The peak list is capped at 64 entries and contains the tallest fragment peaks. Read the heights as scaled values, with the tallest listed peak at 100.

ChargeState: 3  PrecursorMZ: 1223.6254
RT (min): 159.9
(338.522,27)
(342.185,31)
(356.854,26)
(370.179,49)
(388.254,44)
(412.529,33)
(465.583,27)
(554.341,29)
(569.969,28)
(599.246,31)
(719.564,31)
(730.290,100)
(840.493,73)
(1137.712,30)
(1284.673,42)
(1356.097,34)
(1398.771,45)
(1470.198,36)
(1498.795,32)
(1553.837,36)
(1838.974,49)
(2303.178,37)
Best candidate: C(pyrocam)LLDNMEGVFLVVDEIIDGGVILESDPQQVLQK
ID confidence: low, 40%
Neutral mass: 3667.854 Da
Fragment assignments: a3 at 342.185, b3 at 370.179, y3 at 388.254, b5 at 599.246, b6 at 730.290, y7 at 840.493, y11 at 1284.673, y14 at 1553.837, y17 at 1838.974

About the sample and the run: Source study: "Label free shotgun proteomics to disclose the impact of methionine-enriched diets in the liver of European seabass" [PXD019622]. Species of origin: Dicentrarchus labrax. Sample conditions: material: liver; time: 85 days of feeding. Enzymatic digestion was performed using trypsin. For these measurements the instrument was Q Exactive.